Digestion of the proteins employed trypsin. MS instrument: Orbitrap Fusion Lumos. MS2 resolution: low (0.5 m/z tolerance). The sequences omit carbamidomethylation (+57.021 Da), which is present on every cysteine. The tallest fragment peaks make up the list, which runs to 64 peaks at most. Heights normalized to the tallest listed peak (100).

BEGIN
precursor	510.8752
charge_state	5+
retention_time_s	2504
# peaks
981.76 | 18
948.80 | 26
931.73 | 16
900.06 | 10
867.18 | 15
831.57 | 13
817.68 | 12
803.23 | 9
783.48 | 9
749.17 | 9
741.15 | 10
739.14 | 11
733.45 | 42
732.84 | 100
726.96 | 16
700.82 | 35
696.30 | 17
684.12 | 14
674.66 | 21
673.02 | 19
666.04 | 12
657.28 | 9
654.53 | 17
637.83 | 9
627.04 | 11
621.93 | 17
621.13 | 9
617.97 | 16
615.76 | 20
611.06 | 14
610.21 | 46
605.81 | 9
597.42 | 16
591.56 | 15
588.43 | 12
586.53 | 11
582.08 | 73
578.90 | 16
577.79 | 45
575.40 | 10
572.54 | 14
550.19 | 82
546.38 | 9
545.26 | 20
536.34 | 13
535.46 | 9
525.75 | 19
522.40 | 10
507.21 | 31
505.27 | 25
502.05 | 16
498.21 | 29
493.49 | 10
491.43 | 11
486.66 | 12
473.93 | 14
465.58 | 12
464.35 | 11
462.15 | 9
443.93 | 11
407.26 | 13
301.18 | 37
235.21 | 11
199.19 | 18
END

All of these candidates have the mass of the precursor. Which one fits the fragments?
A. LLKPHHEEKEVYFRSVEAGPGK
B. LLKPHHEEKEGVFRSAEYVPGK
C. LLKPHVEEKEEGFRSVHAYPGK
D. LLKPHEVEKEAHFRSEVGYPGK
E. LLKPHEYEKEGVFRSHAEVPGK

C
Matching the b and y ions to the spectrum gives 11 for A, 9 for B, 22 for C, 19 for D and 8 for E.

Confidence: confident
Marked peaks: 199.19 a2+ | 301.18 y3+ | 464.35 y4+ | 473.93 b8++ | 535.46 y5+ | 610.21 y11++ | 674.66 y12++ | 700.82 y18+++ | 732.84 y19+++ | 739.14 y13++ | 803.23 y14++ | 817.68 b7+ | 981.76 y17++